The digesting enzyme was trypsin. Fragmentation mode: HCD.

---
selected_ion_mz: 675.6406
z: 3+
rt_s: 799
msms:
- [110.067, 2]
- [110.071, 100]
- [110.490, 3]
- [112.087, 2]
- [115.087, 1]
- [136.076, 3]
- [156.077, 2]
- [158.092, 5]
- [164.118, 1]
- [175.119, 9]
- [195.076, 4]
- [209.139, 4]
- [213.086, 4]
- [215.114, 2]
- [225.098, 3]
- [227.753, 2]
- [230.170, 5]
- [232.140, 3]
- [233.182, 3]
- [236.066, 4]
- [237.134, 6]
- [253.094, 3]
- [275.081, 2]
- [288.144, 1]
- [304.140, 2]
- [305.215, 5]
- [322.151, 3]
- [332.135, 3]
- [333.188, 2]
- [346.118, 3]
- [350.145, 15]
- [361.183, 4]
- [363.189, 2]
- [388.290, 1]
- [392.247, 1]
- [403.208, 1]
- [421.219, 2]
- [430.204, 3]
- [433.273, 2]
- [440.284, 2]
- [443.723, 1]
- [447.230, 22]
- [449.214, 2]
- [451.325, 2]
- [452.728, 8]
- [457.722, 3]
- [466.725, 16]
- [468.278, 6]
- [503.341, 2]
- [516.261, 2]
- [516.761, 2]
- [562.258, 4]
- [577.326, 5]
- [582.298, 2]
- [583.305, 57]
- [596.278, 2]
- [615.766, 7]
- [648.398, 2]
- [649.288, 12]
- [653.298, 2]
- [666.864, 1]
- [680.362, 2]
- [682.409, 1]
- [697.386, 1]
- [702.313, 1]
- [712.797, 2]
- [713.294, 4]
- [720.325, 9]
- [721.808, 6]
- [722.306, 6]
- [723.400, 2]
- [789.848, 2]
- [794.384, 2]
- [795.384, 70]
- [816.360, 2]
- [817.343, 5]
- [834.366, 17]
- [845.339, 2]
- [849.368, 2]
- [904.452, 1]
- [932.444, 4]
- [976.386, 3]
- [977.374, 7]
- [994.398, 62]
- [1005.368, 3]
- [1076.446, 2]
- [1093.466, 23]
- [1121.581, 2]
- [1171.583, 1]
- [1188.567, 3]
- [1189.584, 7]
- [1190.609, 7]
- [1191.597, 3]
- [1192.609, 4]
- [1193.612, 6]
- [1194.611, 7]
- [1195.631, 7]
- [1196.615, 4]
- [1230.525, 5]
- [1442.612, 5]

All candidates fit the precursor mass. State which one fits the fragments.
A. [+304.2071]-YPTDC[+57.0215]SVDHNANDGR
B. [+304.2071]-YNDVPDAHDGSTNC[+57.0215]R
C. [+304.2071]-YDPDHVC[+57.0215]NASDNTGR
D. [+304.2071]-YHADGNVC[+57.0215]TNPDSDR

C
Matched b and y fragment ions: 3 for A, 4 for B, 24 for C and 2 for D.

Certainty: confident, 99%
Assignments: imm. H = 110.07 | imm. R-NH3 = 112.09 | imm. Y = 136.08 | y1-NH3 = 158.09 | y1 = 175.12 | int. HV-CO = 209.14 | int. DP = 213.09 | y2-NH3 = 215.11 | int. DH-CO = 225.10 | y2 = 232.14 | int. HV = 237.13 | int. DH = 253.09 | int. C[+57.0215]N = 275.08 | intact tag = 305.22 | y3 = 333.19 | int. C[+57.0215]NA = 346.12 | int. PDH = 350.15 | y4-NH3 = 430.20 | a1 = 440.28 | y4 = 447.23 | int. PDHV = 449.21 | b5-H2O++ = 457.72 | b5++ = 466.73 | b1 = 468.28 | b6++ = 516.26 | y5 = 562.26 | b2 = 583.31 | b7++ = 596.28 | y11++ = 615.77 | y6 = 649.29 | b8++ = 653.30 | b3 = 680.36 | y7-H2O = 702.31 | y13-H2O++ = 712.80 | y13-NH3++ = 713.29 | y7 = 720.33 | y13++ = 721.81 | y13++ isotope = 722.31 | b11++ = 789.85 | b4 = 795.38 | y8-H2O = 816.36 | y8-NH3 = 817.34 | y8 = 834.37 | a5 = 904.45 | b5 = 932.44 | y9-H2O = 976.39 | y9-NH3 = 977.37 | y9 = 994.40 | y10-NH3 = 1076.45 | y10 = 1093.47 | y11 = 1230.53 | y13 = 1442.61